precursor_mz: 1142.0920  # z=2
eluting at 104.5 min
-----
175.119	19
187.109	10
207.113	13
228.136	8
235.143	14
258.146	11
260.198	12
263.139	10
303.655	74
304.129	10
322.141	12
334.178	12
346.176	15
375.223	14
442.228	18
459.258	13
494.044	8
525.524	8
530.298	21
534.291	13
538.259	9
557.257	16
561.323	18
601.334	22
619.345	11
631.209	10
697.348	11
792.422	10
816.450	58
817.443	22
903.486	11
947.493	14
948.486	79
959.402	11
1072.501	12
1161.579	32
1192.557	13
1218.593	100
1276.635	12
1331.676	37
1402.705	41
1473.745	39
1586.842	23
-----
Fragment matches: {"260.20": "y2 +IK", "375.22": "y3 +D", "561.32": "y4 +K(cm)", "816.45": "y7 +PSA", "903.49": "y8 +S", "1161.58": "y11 +GNS", "1218.59": "y12 +G", "1331.68": "y13 +L", "1402.71": "y14 +A", "1473.75": "y15 +A", "1586.84": "y16 +L", "263.14": "b2 +YV", "334.18": "b3 +A", "697.35": "b6 +SYL", "792.42": "b7-H2O", "1276.64": "b13-NH3", "235.14": "a2", "228.14": "int. LGG", "258.15": "int. AK(cm)", "304.13": "int. ASY-H2O", "322.14": "int. ASY", "442.23": "int. PSAK(cm)", "557.26": "int. PSAK(cm)D"}
Likeliest peptide: YVASYLLAALGGNSSPSAK(cm)DIK (prob. 75%)
Measured neutral mass: 2282.169 Da

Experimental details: Species in the dataset: Caenorhabditis elegans and Homo sapiens. The enzyme used for digestion was trypsin. Instrument: Q Exactive HF (fragmentation by HCD).